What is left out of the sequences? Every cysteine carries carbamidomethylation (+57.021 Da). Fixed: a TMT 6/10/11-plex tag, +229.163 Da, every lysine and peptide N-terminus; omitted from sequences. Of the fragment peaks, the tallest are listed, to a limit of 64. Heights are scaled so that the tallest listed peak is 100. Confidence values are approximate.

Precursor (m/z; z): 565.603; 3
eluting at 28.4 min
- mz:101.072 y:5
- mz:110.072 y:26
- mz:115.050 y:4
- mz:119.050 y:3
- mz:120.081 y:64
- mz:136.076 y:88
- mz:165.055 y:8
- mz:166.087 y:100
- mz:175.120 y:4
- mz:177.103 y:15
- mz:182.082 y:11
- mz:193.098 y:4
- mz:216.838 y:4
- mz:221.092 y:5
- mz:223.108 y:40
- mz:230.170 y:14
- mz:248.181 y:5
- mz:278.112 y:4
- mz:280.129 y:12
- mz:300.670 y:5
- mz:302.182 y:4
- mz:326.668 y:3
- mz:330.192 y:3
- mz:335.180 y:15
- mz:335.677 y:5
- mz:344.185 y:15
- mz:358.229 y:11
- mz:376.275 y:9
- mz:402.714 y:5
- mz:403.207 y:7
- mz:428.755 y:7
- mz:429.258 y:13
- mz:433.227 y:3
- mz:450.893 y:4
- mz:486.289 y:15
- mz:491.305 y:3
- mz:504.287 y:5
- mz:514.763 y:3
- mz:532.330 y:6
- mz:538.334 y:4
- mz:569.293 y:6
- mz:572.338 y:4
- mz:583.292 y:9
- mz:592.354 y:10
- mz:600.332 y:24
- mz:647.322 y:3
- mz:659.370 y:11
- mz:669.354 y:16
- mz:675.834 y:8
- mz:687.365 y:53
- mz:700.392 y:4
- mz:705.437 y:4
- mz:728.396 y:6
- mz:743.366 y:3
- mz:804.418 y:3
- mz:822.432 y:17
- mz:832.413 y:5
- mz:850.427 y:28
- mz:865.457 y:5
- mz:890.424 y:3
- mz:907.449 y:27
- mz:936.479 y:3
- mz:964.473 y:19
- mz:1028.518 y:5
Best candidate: PWSQHYHQGYY (90%)
PTMs: only the fixed ones
Share of listed intensity explained: 26%
Cleavages seen: 8 of 10
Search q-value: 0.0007
Measured neutral mass: 1693.787 Da
Ion assignments: 101.072 immonium Q, 110.072 immonium H, 136.076 immonium Y, 182.082 y1, 230.170 cleaved tag, 433.227 b5++, 514.763 b6++, 572.338 a3, 583.292 b7++, 600.332 b3, 647.322 b8++, 675.834 b9++, 728.396 b4, 865.457 b5, 1028.518 b6

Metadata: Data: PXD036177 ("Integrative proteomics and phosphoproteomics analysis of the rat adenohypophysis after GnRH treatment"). The sample originates from Rattus norvegicus. Sample details: material: adenohypophysis; multiplexed conditions: negative control and GnRH (gonadorelin) treated. Proteolytic enzyme: trypsin. Instrument and fragmentation method: Q Exactive HF, HCD.